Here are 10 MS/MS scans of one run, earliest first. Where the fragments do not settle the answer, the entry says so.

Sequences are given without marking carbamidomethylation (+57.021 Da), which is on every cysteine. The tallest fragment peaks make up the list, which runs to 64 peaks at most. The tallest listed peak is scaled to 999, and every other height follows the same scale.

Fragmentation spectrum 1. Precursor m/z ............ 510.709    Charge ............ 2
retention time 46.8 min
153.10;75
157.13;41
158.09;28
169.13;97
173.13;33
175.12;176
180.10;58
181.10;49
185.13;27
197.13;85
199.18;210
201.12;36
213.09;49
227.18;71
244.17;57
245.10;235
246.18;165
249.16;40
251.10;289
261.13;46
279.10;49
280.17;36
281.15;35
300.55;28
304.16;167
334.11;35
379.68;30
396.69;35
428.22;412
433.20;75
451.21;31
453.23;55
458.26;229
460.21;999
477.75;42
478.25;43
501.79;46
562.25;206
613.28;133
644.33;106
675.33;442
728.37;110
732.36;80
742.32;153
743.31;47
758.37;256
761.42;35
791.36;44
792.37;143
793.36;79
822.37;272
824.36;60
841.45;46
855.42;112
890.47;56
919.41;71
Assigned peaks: 175.12 is y1 +R, 613.28 is y5, 742.32 is y6 +E, 279.10 is b2 +DY, 158.09 is y1-NH3, 451.21 is y3-H2O, 251.10 is a2
Likeliest peptide: DYEGSMYR
Confidence: low
Close rivals: none
Apparently also in the isolation window: VPM(ox)IEEER (2+, m/z 509.75): 197.13 is b2, 304.16 is y2, 433.20 is y3, 562.25 is y4, 675.33 is y5, 822.37 is y6

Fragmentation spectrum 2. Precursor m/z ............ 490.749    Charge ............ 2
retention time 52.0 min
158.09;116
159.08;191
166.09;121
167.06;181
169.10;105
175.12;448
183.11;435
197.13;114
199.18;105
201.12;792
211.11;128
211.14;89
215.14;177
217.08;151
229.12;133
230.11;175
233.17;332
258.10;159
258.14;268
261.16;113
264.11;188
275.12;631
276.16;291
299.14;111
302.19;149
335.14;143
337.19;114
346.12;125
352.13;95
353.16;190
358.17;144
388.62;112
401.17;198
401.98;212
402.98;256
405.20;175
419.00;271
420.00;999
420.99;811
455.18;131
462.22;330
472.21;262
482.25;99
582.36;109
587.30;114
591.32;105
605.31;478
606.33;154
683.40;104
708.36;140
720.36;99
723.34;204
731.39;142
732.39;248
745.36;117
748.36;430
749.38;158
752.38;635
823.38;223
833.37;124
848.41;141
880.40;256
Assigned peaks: 276.16 is y2 +EK, 405.20 is y3 +E, 605.31 is y5 +LS, 752.38 is y6 +F, 229.12 is b2 +EV, 258.14 is y2-H2O, 211.11 is b2-H2O, 358.17 is b3-H2O, 201.12 is a2
Likeliest peptide: EVFLSEEK
Confidence: moderate
Close rivals: none

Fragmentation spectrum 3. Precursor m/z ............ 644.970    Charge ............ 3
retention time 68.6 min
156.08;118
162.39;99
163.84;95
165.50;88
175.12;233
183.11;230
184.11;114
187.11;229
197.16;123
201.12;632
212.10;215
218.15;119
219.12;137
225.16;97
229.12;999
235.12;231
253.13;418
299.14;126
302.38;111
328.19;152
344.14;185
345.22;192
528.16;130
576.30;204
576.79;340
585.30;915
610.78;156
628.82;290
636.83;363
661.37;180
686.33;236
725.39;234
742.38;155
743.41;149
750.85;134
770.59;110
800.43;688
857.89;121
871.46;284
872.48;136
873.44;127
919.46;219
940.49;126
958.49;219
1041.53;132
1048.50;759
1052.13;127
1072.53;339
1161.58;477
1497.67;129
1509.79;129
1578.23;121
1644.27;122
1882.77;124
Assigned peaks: none
Likeliest peptide: unidentified

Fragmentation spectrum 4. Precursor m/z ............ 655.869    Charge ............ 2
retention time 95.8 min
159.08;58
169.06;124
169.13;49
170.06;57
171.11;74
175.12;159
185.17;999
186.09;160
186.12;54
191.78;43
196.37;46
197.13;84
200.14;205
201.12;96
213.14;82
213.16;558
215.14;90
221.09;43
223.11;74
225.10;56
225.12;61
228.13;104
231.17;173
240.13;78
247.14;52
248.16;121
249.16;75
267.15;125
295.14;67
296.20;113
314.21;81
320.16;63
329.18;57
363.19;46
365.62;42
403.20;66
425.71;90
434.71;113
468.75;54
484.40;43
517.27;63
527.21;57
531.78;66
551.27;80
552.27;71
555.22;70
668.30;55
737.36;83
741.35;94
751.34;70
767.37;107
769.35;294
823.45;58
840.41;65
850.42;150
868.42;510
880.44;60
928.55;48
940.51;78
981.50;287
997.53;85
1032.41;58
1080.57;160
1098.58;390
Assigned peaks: none
Likeliest peptide: not identified

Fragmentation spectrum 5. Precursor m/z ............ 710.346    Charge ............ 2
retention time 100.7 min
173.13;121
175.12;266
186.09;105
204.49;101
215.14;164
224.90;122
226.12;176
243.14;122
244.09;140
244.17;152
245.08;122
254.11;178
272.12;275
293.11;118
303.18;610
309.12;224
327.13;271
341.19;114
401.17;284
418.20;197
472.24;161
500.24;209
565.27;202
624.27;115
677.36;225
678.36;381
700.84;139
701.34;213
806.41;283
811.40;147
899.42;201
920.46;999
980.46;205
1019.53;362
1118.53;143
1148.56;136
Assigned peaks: none
Likeliest peptide: none found

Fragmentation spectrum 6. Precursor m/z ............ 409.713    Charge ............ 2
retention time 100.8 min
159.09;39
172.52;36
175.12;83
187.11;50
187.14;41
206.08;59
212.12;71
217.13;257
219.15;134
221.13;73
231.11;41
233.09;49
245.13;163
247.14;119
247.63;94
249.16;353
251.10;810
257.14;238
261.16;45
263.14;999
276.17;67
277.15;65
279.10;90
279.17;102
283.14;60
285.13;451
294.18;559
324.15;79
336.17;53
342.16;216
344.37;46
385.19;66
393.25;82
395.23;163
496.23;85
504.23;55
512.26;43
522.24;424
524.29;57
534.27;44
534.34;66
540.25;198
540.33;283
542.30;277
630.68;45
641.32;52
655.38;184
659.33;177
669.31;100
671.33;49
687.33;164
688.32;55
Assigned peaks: none
Likeliest peptide: no confident match

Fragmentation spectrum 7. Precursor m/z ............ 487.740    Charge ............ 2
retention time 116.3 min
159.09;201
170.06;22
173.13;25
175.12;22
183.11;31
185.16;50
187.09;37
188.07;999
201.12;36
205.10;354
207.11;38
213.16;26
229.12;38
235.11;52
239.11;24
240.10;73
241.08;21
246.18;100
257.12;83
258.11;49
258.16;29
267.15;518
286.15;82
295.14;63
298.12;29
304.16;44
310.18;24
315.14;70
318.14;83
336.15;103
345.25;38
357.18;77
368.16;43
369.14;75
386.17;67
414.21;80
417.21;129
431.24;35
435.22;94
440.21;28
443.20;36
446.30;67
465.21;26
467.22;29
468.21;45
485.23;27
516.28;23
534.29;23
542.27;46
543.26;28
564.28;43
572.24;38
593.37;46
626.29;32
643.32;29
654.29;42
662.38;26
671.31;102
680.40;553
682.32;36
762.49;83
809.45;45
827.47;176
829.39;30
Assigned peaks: none
Likeliest peptide: no peptide assigned
A peptide near this m/z would explain some peaks: FFSFTVVK (2+, m/z 487.77): 246.18 is y2, 295.14 is b2, 345.25 is y3, 446.30 is y4, 593.37 is y5, 680.40 is y6, 827.47 is y7

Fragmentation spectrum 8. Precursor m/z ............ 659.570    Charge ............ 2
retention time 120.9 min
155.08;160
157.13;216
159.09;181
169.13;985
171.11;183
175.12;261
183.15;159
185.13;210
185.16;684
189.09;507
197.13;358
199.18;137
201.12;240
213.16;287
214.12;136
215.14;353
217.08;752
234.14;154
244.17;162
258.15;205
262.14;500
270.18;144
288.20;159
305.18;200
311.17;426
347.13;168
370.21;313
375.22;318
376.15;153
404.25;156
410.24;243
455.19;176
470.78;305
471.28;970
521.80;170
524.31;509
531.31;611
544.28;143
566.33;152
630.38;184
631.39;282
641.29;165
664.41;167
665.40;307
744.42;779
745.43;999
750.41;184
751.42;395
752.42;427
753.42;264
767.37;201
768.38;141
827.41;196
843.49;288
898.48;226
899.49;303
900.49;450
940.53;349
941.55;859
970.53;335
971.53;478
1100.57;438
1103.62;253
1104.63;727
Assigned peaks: none
Likeliest peptide: unassigned

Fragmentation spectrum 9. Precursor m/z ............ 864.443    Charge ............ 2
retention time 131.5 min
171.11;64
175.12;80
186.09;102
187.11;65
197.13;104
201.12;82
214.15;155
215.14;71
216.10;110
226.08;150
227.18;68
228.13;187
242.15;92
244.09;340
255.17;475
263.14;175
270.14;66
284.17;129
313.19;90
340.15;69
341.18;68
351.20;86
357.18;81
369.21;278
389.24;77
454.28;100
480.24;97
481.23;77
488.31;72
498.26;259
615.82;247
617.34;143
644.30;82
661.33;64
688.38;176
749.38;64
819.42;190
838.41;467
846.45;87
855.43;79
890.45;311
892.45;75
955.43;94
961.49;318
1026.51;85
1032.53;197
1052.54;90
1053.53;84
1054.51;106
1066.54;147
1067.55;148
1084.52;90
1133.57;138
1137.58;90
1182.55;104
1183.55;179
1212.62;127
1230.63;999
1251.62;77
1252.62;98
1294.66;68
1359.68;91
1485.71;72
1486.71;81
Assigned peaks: 389.24 is y3 +LEK, 488.31 is y4 +V, 846.45 is y8, 1066.54 is y10 +GY, 1137.58 is y11 +A, 1251.62 is y12 +N, 1485.71 is y14 +AY, 242.15 is b2 +QI, 313.19 is b3 +A, 661.33 is b6 +YNA, 644.30 is b6-NH3, 214.15 is a2, 855.43 is p-NH3(2+), 1067.55 is y10 13C, 1252.62 is y12 13C, 1486.71 is y14 13C
Likeliest peptide: QIAYNAGYDGSVVLEK picked at isotope +1
Confidence: moderate
Close rivals: none

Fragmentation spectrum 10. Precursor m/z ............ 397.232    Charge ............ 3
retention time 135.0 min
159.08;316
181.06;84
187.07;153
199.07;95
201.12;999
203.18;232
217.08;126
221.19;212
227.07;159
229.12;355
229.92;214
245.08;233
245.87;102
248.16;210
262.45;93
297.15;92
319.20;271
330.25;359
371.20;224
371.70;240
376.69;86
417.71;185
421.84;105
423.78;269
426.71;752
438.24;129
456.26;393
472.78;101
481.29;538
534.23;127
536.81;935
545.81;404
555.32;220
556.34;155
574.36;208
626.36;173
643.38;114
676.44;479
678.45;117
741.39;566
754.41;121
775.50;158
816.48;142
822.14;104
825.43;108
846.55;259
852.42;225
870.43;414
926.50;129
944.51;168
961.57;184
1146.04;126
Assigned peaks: none
Likeliest peptide: unassigned

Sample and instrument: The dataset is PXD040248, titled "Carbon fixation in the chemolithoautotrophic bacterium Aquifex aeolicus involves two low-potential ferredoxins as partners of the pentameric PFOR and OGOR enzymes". The sample was prepared from Aquifex aeolicus. Recorded for this sample: strain: VF5; material: cells; medium: SME mineral medium with thiosulfate under H2/CO2; time: late exponential phase; extract: total protein extract (5% SDS), S-Trap digestion. The proteins were cleaved with trypsin. Instrument and fragmentation method: Q Exactive, HCD.